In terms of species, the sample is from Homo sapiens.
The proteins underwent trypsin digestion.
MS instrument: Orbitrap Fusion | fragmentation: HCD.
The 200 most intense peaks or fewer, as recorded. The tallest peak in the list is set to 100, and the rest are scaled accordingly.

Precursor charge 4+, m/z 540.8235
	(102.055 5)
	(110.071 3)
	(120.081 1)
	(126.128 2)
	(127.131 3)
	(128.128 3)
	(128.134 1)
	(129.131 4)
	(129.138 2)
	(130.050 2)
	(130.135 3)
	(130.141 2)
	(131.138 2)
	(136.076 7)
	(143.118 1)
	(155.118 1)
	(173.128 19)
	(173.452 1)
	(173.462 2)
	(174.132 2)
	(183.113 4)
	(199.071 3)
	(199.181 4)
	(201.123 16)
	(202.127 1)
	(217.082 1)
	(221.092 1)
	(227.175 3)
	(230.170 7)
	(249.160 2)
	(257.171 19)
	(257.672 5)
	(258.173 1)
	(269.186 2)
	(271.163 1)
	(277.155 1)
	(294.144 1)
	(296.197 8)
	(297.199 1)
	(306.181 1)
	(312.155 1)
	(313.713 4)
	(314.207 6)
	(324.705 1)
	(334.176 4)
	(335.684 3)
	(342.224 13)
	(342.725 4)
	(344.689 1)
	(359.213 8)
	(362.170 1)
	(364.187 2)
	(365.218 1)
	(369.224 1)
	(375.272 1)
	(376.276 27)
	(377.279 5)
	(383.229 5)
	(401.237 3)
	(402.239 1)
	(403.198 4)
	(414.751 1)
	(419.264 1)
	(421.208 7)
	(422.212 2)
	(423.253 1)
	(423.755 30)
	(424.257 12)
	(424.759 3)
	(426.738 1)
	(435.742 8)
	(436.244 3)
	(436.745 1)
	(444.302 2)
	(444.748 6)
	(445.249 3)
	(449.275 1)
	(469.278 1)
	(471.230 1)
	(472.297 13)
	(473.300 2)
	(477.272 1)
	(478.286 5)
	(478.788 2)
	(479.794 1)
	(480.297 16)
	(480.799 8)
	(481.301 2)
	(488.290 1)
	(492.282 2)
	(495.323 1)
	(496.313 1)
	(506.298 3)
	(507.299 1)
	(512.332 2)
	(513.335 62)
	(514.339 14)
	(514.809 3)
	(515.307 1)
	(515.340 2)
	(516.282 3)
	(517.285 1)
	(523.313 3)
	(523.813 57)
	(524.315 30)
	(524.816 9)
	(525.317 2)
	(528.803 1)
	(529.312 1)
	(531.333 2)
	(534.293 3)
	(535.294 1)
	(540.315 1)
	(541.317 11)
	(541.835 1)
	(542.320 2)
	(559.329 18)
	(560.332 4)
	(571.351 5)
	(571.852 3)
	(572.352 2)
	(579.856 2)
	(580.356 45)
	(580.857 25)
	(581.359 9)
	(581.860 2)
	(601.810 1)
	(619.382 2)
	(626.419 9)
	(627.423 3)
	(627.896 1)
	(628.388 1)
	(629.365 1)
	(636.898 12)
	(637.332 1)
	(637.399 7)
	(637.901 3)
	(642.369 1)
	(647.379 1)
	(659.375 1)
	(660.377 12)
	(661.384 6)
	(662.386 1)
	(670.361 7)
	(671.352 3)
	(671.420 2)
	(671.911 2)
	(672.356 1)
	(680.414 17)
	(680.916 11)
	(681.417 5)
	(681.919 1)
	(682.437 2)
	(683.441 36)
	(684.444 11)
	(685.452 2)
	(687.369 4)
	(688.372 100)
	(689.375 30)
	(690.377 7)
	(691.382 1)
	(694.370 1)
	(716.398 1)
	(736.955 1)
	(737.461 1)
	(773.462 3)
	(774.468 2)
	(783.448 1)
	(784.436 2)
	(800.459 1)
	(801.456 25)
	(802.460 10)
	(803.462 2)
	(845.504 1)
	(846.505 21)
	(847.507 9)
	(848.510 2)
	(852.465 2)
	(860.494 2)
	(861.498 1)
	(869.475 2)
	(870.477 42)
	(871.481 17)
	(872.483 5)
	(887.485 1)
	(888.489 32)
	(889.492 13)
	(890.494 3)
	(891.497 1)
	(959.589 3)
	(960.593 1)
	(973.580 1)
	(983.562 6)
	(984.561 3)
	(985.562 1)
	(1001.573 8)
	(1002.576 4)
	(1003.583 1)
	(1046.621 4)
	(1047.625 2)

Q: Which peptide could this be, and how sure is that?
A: [TMT6plex]-ELSELSLLSLYGIHK[TMT6plex]
Confidence: 0.99

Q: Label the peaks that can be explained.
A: y1 (376.276), y2 (513.335), y2^2 (257.171), y3 (626.419), y3^2 (313.713), y4 (683.441), y4^2 (342.224), y5 (846.505), y5^2 (423.755), y6 (959.589), y6^2 (480.297), y7 (1046.621), y7^2 (523.813), y8^2 (580.356), y9^2 (636.898), y10^2 (680.414), y11^2 (736.955), b1 (359.213), b2 (472.297), b3 (559.329), b4 (688.372), b5 (801.456), b6 (888.489), b7 (1001.573), y2-H2O (495.323), y2-NH3 (496.313), y7-H2O^2 (514.809), y8-H2O^2 (571.351), y9-H2O^2 (627.896), y9-NH3^2 (628.388), b4-H2O (670.361), b5-H2O (783.448), b6-H2O (870.477), b7-H2O (983.562), a2 (444.302), a3 (531.333), a4 (660.377), a5 (773.462), a6 (860.494), a7 (973.580), internal LS-CO (173.128), internal LS-H2O (183.113), internal SE-H2O (199.071), internal LL-CO (199.181), internal LS (201.123), internal SE (217.082), internal YG (221.092), internal LL (227.175), internal LY-CO (249.160), internal LY (277.155), internal LSL-H2O (296.197), internal LSL (314.207), internal LYG (334.176), internal SLY (364.187), internal SLLS (401.237), internal SLYG (421.208), internal LSLY (477.272), imm. E (102.055), imm. H (110.071), imm. Y (136.076), tag ion (230.170), tag reporter (126.128), tag reporter (127.131), tag reporter (128.128), tag reporter (128.134), tag reporter (129.131), tag reporter (129.138), tag reporter (130.135), tag reporter (130.141), tag reporter (131.138), internal LS-CO+i (174.132), internal LS+i (202.127), y2^2+i (257.672), y2^2+2i (258.173), internal LSL-H2O+i (297.199), y4^2+i (342.725), y1+i (377.279), internal SLLS+i (402.239), internal SLYG+i (422.212), y5^2+i (424.257), y5^2+2i (424.759), b2+i (473.300), y6^2+i (480.799), y6^2+2i (481.301), y2+i (514.339), y7-H2O^2+i (515.307), y2+2i (515.340), y7^2+i (524.315), y7^2+2i (524.816), y7^2+3i (525.317), b3+i (560.332), y8-H2O^2+i (571.852), y8-H2O^2+2i (572.352), y8^2+i (580.857), y8^2+2i (581.359), y8^2+3i (581.860), y3+i (627.423), y9^2+i (637.399), y9^2+2i (637.901), a4+i (661.384), a4+2i (662.386), y10^2+i (680.916), y10^2+2i (681.417), y10^2+3i (681.919), y4+i (684.444), y4+2i (685.452), b4+i (689.375), b4+2i (690.377), b4+3i (691.382), y11^2+i (737.461), a5+i (774.468), b5+i (802.460), b5+2i (803.462), y5+i (847.507), y5+2i (848.510), a6+i (861.498), b6-H2O+i (871.481), b6-H2O+2i (872.483), b6+i (889.492), b6+2i (890.494), b6+3i (891.497), y6+i (960.593), b7-H2O+i (984.561), b7-H2O+2i (985.562), b7+i (1002.576), b7+2i (1003.583), y7+i (1047.625)

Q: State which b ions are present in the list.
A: b1, b2, b3, b4, b5, b6 and b7.

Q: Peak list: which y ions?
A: y1, y2, y3, y4, y5, y6, y7, y8, y9, y10 and y11.